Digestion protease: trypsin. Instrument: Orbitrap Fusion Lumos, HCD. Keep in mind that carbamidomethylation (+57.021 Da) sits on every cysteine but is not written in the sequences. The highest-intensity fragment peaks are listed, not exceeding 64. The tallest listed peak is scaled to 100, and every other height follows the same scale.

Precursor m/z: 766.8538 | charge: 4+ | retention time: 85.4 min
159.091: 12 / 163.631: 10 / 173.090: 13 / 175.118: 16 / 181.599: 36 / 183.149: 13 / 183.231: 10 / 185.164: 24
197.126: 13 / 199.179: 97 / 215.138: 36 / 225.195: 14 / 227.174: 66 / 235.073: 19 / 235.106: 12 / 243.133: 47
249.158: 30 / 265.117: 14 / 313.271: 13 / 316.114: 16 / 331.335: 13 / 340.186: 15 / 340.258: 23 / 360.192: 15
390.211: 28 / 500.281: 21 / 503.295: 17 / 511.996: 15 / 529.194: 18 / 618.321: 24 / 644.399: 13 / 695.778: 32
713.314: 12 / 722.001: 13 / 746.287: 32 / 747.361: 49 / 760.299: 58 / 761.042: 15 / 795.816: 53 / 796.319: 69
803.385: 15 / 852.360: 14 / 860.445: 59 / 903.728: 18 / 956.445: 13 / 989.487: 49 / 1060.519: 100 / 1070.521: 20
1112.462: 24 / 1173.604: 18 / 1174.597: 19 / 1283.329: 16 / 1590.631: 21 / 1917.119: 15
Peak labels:
- y(3) +GWK, 390.211
- y(4) +I, 503.295
- y(5) +D, 618.321
- y(6) +E, 747.361
- y(7) +L, 860.445
- y(8) +E, 989.487
- y(9) +A, 1060.519
- y(10) +L, 1173.604
- b(3) +VIM(+15.99), 360.192
- b(10), 1112.462
- b(12)²⁺ +YD, 695.778
- b(13)²⁺ +E, 760.299
- b(14) +A, 1590.631
- b(14)²⁺, 795.816
- b(15)²⁺ +L, 852.360
- a(2), 185.164
- internal TL-H2O, 197.126
- internal TL, 215.138
- internal EL, 243.133
- internal DEA, 316.114
- Imm-W, 159.091
- b(14)²⁺ iso1, 796.319
Best candidate: VIM(+15.99)EGHQGDEYDEALSTLAELEDIGWK
Match confidence: 0.99
Mods: oxidation on M3
Matched intensity: 54%
Bond coverage: 14 of 26
Precursor neutral mass: 3063.386 Da
Stretches of unproven order: V1-M3, E4-E10, Y11-D12, S16-T17, G25-K27